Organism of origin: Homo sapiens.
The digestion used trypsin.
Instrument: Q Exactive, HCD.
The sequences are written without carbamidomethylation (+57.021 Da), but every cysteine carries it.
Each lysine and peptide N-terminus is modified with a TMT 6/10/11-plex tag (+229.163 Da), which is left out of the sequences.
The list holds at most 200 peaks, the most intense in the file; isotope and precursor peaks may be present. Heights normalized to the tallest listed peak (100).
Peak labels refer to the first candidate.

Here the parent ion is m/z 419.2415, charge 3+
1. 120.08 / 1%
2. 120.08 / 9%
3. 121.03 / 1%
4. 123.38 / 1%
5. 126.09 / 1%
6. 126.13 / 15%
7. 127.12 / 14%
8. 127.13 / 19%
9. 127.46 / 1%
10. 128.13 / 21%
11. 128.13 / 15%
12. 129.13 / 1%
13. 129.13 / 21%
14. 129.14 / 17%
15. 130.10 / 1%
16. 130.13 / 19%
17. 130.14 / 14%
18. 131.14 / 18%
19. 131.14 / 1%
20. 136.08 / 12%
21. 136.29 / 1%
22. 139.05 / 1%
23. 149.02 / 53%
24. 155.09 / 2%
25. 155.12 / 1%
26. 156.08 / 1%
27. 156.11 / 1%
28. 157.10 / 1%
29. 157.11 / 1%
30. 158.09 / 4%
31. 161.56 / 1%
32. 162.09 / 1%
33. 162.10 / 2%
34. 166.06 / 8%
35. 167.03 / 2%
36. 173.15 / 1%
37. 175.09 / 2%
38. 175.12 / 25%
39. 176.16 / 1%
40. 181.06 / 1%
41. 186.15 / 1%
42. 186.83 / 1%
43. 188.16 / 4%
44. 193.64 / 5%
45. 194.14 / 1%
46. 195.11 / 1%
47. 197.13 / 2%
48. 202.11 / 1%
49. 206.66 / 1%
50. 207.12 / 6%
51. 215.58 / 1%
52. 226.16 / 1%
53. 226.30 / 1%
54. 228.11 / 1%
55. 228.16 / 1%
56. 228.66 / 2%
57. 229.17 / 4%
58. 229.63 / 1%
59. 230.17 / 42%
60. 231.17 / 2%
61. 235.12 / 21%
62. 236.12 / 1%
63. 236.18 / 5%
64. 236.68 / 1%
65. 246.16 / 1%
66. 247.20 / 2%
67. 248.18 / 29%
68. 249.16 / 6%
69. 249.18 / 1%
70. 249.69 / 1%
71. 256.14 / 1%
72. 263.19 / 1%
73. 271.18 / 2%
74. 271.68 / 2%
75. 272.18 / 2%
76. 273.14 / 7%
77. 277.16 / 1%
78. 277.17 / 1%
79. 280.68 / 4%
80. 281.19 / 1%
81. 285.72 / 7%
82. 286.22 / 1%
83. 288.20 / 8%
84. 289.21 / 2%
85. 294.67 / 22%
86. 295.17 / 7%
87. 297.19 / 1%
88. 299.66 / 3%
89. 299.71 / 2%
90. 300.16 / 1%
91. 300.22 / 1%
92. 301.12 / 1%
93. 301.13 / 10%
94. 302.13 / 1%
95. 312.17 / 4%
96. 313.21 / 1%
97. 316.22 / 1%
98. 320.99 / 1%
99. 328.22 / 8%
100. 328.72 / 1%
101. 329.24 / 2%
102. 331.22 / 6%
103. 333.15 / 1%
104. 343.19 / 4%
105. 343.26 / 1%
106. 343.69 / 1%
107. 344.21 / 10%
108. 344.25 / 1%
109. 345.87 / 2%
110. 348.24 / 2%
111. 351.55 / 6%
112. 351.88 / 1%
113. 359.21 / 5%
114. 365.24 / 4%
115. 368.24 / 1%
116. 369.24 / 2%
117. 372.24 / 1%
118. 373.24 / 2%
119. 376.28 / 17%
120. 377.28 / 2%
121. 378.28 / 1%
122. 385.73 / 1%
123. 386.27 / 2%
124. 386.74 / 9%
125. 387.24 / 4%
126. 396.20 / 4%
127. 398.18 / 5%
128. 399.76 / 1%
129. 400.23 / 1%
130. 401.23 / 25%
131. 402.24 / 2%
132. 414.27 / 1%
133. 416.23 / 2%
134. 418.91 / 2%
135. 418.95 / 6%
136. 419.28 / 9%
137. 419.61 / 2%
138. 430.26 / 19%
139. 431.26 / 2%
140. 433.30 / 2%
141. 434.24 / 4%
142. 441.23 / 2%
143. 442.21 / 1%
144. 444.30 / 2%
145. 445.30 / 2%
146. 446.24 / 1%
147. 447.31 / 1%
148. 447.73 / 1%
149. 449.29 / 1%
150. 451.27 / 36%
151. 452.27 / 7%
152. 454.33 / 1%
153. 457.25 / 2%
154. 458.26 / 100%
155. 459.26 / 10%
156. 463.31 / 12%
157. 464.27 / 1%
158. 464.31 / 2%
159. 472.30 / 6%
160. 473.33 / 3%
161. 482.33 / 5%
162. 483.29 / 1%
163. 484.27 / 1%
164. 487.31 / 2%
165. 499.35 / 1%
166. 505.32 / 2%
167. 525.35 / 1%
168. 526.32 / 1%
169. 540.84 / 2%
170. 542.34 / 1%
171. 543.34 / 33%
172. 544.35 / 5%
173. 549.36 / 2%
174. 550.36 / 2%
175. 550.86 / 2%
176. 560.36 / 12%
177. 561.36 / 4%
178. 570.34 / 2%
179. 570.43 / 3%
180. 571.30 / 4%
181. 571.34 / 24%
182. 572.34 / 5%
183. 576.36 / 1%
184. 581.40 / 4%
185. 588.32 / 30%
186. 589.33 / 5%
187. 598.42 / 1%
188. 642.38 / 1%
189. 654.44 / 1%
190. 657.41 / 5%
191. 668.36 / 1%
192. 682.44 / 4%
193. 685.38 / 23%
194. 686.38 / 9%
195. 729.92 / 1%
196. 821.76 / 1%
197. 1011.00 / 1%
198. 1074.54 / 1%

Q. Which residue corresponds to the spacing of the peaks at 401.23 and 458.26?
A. Subtraction gives 57.03, which matches the residue mass of glycine (G) (57.02).

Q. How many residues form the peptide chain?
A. 9 residues long.

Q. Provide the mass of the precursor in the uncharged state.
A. Multiplying (m/z − 1.00728) by 3 gives a neutral mass of 1254.703 Da.

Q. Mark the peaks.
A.
458.26 → b3
230.17 → intact tag
451.27 → y3
543.34 → a4
588.32 → y4
401.23 → b2
175.12 → y1
571.34 → b4
685.38 → y5
294.67 → y4^2
128.13 → tag reporter
129.13 → tag reporter
235.12 → internal-PH
127.13 → tag reporter
430.26 → a3
130.13 → tag reporter
131.14 → tag reporter
129.14 → tag reporter
128.13 → tag reporter
126.13 → tag reporter
130.14 → tag reporter
127.12 → tag reporter
136.08 → imm. Y
459.26 → b3 13C
301.13 → internal-HY
344.21 → b1
686.38 → y5 13C
288.20 → y2
295.17 → y4^2 13C
452.27 → y3 13C
273.14 → internal-HY-CO
207.12 → internal-PH-CO
249.16 → internal-YL-CO
589.33 → y4 13C
398.18 → internal-PHY
544.35 → a4 13C
572.34 → b4 13C
343.19 → y5^2
571.30 → y4-NH3
158.09 → y1-NH3
434.24 → y3-NH3
231.17 → intact tag 13C
402.24 → b2 13C
373.24 → a2
289.21 → y2 13C
271.18 → y2-NH3
431.26 → a3 13C
441.23 → b3-NH3
131.14 → tag reporter
668.36 → y5-NH3
129.13 → tag reporter
316.22 → a1
343.69 → y5^2 13C
277.16 → internal-YL
236.12 → internal-PH 13C
302.13 → internal-HY 13C
157.11 → y1-H2O

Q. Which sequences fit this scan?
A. NGGIPHYLR 99%

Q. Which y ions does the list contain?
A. y1, y2, y3, y4 and y5.

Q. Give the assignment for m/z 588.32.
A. The signal at m/z 588.32 corresponds to y4, namely the last 4 residues (HYLR), charge 1+.